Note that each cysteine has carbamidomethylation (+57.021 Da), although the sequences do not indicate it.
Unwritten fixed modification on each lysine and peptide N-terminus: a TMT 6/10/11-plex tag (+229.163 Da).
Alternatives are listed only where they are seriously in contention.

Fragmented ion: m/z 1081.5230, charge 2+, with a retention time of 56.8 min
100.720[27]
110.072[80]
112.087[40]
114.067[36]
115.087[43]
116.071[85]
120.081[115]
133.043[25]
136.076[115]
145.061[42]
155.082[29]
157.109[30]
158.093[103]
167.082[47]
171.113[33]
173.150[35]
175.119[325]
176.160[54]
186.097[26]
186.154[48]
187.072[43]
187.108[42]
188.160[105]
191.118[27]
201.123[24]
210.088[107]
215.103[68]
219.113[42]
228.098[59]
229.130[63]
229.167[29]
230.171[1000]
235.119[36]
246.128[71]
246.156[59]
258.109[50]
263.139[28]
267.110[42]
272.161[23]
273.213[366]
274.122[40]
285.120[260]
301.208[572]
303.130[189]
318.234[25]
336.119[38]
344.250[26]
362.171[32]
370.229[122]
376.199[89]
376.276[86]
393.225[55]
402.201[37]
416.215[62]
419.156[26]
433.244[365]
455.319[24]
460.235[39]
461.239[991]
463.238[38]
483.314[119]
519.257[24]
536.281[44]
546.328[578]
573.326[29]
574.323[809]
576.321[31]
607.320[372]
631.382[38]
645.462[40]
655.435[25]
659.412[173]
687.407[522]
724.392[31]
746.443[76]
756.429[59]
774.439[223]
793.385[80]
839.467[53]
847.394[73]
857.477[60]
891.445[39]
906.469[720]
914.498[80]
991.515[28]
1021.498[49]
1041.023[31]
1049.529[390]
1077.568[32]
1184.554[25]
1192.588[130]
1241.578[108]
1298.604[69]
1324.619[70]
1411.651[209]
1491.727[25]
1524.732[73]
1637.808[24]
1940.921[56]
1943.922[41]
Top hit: ACLISM[Oxidation]GYDLGEAE[Methyl]FAR, fairly high
Modified residues: oxidation on M6 and methylation on E14
Molecular formula: C91[13C]4H149N22[15N]O30S2
Monoisotopic mass: 2161.0387 Da
Mass error: -3.3 ppm
Matched intensity: 79%
Observed mass: 2161.031 Da
Fragment ions: immonium R-NH3 at 112.087 | immonium F at 120.081 | immonium C(cam) at 133.043 | immonium Y at 136.076 | y1-H2O+ at 157.109 | y1-NH3+ at 158.093 | internal-LG at 171.113 | y1+ at 175.119 | internal-GE at 187.072 | internal-AE[Methyl]-CO at 187.108 | internal-FA-CO at 191.118 | internal-IS at 201.123 | internal-AE[Methyl] at 215.103 | internal-FA at 219.113 | y2-NH3+ at 229.130 | intact tag at 230.171 | internal-CL-CO at 246.128 | y2+ at 246.156 | internal-GEA at 258.109 | a1+ at 273.213 | internal-CL at 274.122 | b1+ at 301.208 | internal-GYD at 336.119 | internal-AE[Methyl]F at 362.171 | y3-NH3+ at 376.199 | y3+ at 393.225 | a2+ at 433.244 | b2+ at 461.239 | y4-NH3+ at 519.257 | y4+ at 536.281 | a3+ at 546.328 | b3+ at 574.323 | y5+ at 607.320 | a4+ at 659.412 | b4+ at 687.407 | a5+ at 746.443 | b5-H2O+ at 756.429 | b5+ at 774.439 | y7+ at 793.385 | b6-CH4SO+ at 857.477 | y8+ at 906.469 | b7-CH4SO+ at 914.498 | y9+ at 1021.498 | precursor-CH4SO++ at 1049.529 | b8-CH4SO+ at 1077.568 | y10+ at 1184.554 | b9-CH4SO+ at 1192.588 | y11+ at 1241.578 | y12-CH4SO+ at 1324.619 | y13-CH4SO+ at 1411.651 | b12-CH4SO+ at 1491.727 | y14-CH4SO+ at 1524.732 | y15-CH4SO+ at 1637.808

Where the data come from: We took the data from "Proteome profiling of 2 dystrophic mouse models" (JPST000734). The sample originates from Mus musculus. Experimental condition: strain: C57BL/6 background; material: tibialis anterior muscle; health: mixed: healthy and Duchenne muscular dystrophy models; time: 16 weeks of age; multiplexed genotypes: wild type, mdx, mdx52 (3 mice each); fraction: IEF fraction 41. The sample was digested using trypsin. Fragment spectra were generated by HCD and measured on Q Exactive.